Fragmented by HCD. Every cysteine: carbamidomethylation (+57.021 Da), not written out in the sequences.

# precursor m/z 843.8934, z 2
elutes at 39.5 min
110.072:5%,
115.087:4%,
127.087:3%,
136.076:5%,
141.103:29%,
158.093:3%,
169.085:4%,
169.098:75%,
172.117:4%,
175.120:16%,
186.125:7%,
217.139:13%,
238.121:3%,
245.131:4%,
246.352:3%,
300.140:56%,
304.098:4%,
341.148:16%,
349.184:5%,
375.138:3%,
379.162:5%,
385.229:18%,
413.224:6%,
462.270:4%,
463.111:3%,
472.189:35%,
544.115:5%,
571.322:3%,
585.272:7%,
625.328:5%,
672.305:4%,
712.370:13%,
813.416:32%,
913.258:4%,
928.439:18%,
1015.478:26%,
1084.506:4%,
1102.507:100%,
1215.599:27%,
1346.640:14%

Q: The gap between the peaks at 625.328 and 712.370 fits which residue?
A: The distance between the peaks is 87.042, which fits the residue mass of serine (S), 87.032.

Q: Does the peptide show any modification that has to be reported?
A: No, there is none to report.

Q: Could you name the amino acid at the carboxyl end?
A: Arginine, i.e. R.

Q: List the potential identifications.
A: GDPAMISSDTSYLSSR
P(correct): 0.99

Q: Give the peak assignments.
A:
y1: 175.120
y3: 349.184
y4: 462.270
y5: 625.328
y6: 712.370
y7: 813.416
y8: 928.439
y9: 1015.478
y10: 1102.507
y11: 1215.599
y12: 1346.640
b4: 341.148
b5: 472.189
b6: 585.272
b7: 672.305
y1-NH3: 158.093
y10-H2O: 1084.506
internal PA-CO: 141.103
internal PA: 169.098
internal MI-CO: 217.139
internal MI: 245.131
internal PAM: 300.140
internal PAMI: 413.224
imm(Y): 136.076

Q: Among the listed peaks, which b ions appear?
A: b4, b5, b6 and b7.

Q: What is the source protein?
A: 1-aminocyclopropane-1-carboxylate synthase-like protein 1 (ACCS, Q96QU6), residues 51 to 66.